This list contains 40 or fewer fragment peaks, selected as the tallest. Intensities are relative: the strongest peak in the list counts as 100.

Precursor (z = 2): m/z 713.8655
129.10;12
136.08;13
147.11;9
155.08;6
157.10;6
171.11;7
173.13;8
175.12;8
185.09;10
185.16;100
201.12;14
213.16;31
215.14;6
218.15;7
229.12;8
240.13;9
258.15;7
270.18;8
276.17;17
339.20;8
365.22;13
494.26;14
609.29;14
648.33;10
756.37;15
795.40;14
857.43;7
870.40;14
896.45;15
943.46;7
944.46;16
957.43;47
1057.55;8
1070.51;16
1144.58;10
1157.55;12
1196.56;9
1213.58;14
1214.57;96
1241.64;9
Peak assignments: y(1) at 147.11, y(2) at 218.15, y(3) at 365.22, y(4) at 494.26, y(5) at 609.29, y(7) at 870.40, y(8) at 957.43, y(9) at 1070.51, y(10) at 1157.55, y(11) at 1214.57, b(2) at 213.16, b(3) at 270.18, y(1)-H2O at 129.10, y(2)-NH3 at 201.12, y(11)-H2O at 1196.56, b(4)-H2O at 339.20, a(2) at 185.16, int IG at 171.11, int IGS-H2O at 240.13, int IGS at 258.15
Shortlist:
1. VIGSLSNFDEFAK: possible
2. VLGSLSNFDEFAK: possible
Measured neutral mass: 1425.716 Da

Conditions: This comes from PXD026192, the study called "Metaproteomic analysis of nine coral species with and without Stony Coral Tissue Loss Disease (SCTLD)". Experimental condition: organism: Dichocoenia stokesii; material: coral nubbin (tissue with skeleton). The proteins underwent trypsin digestion. The measurements were made on Orbitrap Fusion Lumos.